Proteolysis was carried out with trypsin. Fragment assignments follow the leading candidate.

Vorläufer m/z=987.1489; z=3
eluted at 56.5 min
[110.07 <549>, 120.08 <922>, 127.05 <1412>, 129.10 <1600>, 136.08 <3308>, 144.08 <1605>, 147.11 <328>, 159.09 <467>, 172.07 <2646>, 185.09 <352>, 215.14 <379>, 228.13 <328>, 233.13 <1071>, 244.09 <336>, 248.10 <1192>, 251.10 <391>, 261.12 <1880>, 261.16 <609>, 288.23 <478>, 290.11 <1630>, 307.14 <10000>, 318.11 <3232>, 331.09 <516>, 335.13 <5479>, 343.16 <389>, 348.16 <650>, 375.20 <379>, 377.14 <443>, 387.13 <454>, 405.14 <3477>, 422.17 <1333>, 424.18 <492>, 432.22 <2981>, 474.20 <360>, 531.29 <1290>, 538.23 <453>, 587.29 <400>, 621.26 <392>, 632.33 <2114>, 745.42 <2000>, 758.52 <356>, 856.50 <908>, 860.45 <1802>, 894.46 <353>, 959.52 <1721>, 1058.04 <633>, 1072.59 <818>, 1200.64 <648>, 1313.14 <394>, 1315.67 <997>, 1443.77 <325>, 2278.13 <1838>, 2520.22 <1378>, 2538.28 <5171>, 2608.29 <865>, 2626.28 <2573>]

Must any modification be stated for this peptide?
Yes, it is modified: carbamidomethylation on the N-terminus.

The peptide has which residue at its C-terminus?
The residue is lysine (K).

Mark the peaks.
y1 +K = 147.11; y2 +N = 261.16; y3 +N = 375.20; y4 +G = 432.22; y5 +V = 531.29; y6 +T = 632.33; y7 +L = 745.42; y8 +D = 860.45; y9 +V = 959.52; y10 +I = 1072.59; y11 +Q = 1200.64; y12 +D = 1315.67; y13 +K = 1443.77; y19 2+ = 1058.04; y20 +Y = 2278.13; y22 +PY = 2538.28; y23 2+ +S = 1313.14; b1 +[Carbamidomethyl]-N = 172.07; b2 +Y = 335.13; b3 +S = 422.17; y1-H2O = 129.10; y22-H2O = 2520.22; y23-NH3 = 2608.29; b2-NH3 = 318.11; b3-NH3 = 405.14; a1 = 144.08; a2 = 307.14; int. SP = 185.09; int. TI = 215.14; int. PY-CO = 233.13; int. DQ = 244.09; int. YS = 251.10; int. PY = 261.12; int. YSP = 348.16; int. PYY = 424.18; int. PYYN = 538.23; imm. Y = 136.08

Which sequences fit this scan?
[Carbamidomethyl]-NYSPYYNTIDDLKDQIVDLTVGNNK
Confidence in the match: 0.85

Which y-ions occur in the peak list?
y1, y2, y3, y4, y5, y6, y7, y8, y9, y10, y11, y12, y13, y19, y20, y22 and y23.